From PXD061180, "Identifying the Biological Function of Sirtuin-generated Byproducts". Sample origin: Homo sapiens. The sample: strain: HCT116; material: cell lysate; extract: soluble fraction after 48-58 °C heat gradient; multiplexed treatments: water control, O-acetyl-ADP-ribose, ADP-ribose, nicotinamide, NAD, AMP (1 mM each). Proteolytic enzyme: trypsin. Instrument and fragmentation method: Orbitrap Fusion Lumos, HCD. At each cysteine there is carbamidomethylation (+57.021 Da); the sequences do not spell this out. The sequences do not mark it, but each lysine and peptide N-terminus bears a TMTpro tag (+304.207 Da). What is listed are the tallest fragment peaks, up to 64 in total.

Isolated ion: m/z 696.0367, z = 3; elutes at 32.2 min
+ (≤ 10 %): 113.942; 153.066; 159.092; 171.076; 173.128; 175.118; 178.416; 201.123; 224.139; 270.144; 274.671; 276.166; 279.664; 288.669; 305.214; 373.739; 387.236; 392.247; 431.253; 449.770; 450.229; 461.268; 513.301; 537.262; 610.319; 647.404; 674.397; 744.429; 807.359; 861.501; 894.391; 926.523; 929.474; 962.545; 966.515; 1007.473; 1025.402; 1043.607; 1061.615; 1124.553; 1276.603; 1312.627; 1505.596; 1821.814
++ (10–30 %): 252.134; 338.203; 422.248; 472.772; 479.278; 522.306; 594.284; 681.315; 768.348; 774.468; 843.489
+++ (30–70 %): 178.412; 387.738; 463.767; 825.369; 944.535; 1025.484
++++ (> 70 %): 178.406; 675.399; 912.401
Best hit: SSPVVSTVLSGSSGSSSTR
Estimated confidence: 99%
Calculated monoisotopic mass: 2085.0874 Da
Bond coverage: 16 of 18
Protein: Protein transport protein Sec24B (SEC24B, O95487)
Precursor neutral mass: 2085.088 Da
Order not shown by the fragments: P3-V4
Peak assignments:
y1 +R 175.118
y2 +T 276.166
y4 +SS 450.229
y5 +S 537.262
y6 +G 594.284
y7 +S 681.315
y8 +S 768.348
y9 +G 825.369
y10 +S 912.401
y11 +L 1025.484
y12 +V 1124.553
y14 +ST 1312.627
b1 +S 392.247
b2 +S 479.278
b4 +PV 675.399
b5 +V 774.468
b6 +S 861.501
b7 +T 962.545
b8 +V 1061.615
y9-H2O 807.359
y10-H2O 894.391
y11-H2O 1007.473
b2-H2O 461.268
b6-H2O 843.489
b7-H2O 944.535
b8-H2O 1043.607
a4 647.404
TV-CO internal 173.128
TV internal 201.123
tag ion 305.214